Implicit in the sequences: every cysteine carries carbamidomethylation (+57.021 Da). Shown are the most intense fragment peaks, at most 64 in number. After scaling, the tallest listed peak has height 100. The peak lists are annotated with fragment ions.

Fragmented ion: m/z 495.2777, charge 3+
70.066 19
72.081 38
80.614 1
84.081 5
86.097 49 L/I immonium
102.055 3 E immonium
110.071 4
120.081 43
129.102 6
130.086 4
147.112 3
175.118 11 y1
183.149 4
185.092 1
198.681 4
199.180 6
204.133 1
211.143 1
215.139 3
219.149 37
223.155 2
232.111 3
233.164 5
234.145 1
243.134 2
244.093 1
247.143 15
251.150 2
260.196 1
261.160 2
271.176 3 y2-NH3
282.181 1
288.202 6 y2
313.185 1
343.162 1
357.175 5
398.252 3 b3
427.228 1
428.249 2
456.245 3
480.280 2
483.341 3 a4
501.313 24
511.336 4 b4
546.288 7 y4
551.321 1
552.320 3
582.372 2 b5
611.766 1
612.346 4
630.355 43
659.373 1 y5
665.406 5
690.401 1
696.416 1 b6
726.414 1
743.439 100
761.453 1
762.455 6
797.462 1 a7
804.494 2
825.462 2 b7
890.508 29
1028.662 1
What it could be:
#1 RLQLANEIEEIR: 99%
Molecular formula: C63H110N20O21; Calculated monoisotopic mass: 1482.8154 Da; Mass error: -2.8 ppm; Explained intensity: 18%; Bonds covered: 8 of 11; Observed mass: 1482.811 Da; Residues the ladder does not order: R1-Q3
Looks chimeric with: VFLENVIR (2+, m/z 495.29): 247.143 is b2 | 501.313 is y4 | 630.355 is y5 | 743.439 is y6 | 890.508 is y7

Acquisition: Organism: Schistosoma mansoni. Experimental condition: material: esophageal fragment of adult worm; time: adult, 45 days after mouse infection. Peptides were generated by digestion with trypsin. MS used: Q Exactive HF.